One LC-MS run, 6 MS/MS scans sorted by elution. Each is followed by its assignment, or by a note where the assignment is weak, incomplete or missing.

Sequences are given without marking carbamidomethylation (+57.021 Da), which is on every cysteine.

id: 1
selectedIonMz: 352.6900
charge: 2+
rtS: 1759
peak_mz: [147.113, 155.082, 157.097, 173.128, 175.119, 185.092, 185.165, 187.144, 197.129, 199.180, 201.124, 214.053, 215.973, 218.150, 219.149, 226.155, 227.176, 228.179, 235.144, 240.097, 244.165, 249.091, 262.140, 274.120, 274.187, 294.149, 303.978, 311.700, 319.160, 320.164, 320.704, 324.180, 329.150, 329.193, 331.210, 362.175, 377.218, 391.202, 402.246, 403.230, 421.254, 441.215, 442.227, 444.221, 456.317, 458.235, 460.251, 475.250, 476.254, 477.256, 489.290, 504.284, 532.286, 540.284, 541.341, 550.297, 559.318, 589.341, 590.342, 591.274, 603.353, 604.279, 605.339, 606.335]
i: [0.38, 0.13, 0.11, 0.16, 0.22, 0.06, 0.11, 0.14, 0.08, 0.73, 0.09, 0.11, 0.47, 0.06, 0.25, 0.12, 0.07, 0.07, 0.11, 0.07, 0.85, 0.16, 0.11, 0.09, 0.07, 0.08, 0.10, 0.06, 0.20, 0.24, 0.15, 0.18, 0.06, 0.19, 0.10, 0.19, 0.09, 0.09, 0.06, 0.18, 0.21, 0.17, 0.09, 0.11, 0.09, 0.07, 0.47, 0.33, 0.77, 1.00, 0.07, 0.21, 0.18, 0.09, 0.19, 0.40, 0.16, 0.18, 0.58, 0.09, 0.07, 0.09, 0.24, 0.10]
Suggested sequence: not identified

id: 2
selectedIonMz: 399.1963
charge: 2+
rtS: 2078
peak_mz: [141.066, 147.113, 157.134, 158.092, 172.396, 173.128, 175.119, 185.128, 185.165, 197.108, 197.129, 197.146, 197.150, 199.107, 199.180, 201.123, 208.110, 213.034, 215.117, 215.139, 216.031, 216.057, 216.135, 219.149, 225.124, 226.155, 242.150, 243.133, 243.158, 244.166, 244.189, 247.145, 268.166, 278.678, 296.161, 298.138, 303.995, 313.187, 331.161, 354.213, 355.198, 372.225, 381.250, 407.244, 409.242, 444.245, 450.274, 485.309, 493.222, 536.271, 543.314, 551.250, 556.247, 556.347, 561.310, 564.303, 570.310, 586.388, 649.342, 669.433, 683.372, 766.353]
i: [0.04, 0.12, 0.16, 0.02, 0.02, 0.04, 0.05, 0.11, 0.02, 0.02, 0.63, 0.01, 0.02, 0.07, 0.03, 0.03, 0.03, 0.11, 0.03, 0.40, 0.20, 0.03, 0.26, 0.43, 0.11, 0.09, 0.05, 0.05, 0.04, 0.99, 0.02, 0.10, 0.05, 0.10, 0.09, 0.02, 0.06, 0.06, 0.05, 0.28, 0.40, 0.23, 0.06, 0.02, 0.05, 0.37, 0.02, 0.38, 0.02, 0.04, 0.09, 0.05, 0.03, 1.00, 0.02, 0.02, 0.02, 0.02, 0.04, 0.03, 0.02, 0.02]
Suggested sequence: unknown

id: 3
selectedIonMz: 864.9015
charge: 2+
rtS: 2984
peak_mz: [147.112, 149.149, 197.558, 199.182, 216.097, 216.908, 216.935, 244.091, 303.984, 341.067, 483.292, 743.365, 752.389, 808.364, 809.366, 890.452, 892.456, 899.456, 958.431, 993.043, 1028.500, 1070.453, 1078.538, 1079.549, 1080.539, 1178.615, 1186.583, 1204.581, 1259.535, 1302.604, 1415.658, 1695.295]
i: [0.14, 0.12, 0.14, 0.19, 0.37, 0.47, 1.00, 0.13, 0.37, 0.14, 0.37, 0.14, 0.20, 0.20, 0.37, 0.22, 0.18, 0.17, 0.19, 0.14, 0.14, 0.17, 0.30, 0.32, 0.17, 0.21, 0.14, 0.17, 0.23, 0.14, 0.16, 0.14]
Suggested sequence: not identified

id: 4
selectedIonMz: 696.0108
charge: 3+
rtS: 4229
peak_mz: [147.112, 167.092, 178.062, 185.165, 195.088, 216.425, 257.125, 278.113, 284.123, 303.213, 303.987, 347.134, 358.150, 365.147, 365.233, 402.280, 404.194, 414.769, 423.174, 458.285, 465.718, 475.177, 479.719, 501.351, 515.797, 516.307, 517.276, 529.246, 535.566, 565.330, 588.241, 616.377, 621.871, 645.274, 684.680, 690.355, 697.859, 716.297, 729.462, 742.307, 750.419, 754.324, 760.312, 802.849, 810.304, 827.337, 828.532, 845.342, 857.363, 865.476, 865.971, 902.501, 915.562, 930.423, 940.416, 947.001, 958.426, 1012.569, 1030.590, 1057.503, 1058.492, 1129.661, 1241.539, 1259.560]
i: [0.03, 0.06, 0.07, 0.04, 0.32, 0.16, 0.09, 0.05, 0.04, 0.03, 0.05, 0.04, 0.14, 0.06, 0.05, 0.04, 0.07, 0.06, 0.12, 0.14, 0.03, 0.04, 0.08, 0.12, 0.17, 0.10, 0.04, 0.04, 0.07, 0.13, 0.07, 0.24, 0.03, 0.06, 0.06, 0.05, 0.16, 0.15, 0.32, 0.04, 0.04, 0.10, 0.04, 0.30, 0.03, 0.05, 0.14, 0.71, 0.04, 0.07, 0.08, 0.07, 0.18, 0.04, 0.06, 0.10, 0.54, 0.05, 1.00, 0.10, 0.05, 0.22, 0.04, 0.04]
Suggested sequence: TVCAHEELLRADLCRDK (0.50)
Matched peaks:
* 147.112 = y1
* 827.337 = b7
* 940.416 = b8
Probable co-eluting peptide: GHYTEGAELVDSVLDVVRK/3 at m/z 696.36, with b2 195.088, y2 303.213, b3 358.150, y3 402.280, y4 501.351, b5 588.241, y5 616.377, b7 716.297, y6 729.462, y7 828.532, b8 845.342, y8 915.562, b9 958.426, y9 1030.590, y10 1129.661, b12 1259.560

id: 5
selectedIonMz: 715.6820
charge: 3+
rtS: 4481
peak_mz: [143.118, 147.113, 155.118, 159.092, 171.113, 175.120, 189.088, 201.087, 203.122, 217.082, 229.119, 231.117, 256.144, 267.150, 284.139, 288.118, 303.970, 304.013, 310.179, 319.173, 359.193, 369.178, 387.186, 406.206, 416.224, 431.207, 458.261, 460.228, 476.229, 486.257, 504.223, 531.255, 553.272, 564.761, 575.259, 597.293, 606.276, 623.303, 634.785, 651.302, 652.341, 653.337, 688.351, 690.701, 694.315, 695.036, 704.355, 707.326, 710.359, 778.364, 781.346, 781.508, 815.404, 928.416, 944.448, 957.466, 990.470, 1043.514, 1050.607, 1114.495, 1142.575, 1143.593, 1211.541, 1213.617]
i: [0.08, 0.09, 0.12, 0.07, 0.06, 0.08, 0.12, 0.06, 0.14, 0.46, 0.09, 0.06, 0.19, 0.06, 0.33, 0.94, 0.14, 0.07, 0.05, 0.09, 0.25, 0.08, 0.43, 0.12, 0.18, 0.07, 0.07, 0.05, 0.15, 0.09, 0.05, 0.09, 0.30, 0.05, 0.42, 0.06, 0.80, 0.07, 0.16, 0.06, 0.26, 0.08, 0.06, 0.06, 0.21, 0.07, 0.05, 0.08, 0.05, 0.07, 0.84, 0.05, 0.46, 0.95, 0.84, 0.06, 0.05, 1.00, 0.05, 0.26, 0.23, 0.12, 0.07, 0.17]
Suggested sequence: not identified
Some peaks fit a peptide that may have been co-isolated: SEAVVEYVFSGSR/2 at m/z 715.35, with y1 175.120, b2 217.082, b3 288.118, y3 319.173, b4 387.186, y4 406.206, b5 486.257, y5 553.272, y6 652.341, b7 778.364, y7 815.404, y8 944.448, y9 1043.514, y11 1213.617

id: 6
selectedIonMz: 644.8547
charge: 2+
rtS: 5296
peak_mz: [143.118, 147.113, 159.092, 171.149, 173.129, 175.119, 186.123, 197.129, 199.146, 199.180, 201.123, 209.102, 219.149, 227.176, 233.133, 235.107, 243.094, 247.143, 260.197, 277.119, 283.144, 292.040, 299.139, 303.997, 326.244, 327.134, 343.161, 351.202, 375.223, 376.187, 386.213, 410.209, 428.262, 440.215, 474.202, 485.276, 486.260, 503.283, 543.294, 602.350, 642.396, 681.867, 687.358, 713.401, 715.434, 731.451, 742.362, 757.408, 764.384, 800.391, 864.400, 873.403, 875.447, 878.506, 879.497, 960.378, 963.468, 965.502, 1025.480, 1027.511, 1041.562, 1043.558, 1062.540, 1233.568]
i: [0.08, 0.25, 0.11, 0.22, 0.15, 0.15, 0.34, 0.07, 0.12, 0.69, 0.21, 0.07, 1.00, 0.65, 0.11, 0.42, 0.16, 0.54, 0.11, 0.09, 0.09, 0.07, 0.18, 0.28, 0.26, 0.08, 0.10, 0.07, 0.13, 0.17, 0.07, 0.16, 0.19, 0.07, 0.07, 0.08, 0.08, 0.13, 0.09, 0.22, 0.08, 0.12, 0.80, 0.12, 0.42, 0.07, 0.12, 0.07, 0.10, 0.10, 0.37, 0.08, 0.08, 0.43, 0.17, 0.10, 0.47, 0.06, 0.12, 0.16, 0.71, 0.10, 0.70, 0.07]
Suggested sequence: no peptide assigned

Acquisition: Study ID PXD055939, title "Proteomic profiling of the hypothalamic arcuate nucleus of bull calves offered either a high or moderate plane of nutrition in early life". The sample derives from Bos taurus. Experimental condition: material: hypothalamic arcuate nucleus. Digested with trypsin. Acquisition: HCD on Q Exactive HF.